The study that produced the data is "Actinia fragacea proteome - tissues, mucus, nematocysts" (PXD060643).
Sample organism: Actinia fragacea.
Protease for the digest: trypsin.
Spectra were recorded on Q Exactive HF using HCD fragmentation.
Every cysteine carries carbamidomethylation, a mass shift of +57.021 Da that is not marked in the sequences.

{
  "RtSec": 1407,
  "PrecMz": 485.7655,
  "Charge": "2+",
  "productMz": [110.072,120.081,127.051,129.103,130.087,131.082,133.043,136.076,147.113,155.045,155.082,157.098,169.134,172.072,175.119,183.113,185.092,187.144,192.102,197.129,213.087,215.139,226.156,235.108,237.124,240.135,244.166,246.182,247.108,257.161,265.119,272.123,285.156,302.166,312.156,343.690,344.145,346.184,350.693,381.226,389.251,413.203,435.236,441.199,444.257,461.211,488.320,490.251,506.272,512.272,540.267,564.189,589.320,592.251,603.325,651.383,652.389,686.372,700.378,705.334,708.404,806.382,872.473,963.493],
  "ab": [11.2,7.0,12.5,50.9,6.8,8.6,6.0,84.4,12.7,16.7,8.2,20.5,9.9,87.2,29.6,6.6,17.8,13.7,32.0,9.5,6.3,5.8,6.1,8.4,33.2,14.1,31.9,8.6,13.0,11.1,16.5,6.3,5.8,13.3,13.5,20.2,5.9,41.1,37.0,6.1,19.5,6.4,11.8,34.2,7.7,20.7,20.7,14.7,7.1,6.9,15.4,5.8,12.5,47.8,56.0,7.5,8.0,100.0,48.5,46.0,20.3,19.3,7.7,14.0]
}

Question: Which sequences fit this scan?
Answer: GNIPVDEVK
ID confidence: 99%

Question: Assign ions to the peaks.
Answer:
686.372	y6+
172.072	b2+
129.103	y1-H2O+
441.199	PVDE internal
343.690	y6++
155.045	b2-NH3+
540.267	PVDEV internal
490.251	y4+
312.156	PVD internal
147.113	y1+
589.320	y5+
257.161	a3+
246.182	y2+
130.087	y1-NH3+
344.145	VDE internal
285.156	b3+

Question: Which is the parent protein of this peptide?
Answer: Uncharacterized protein LOC116302668 (LOC116302668, A0A6P8IM20, Actinia tenebrosa), residues 155 to 163.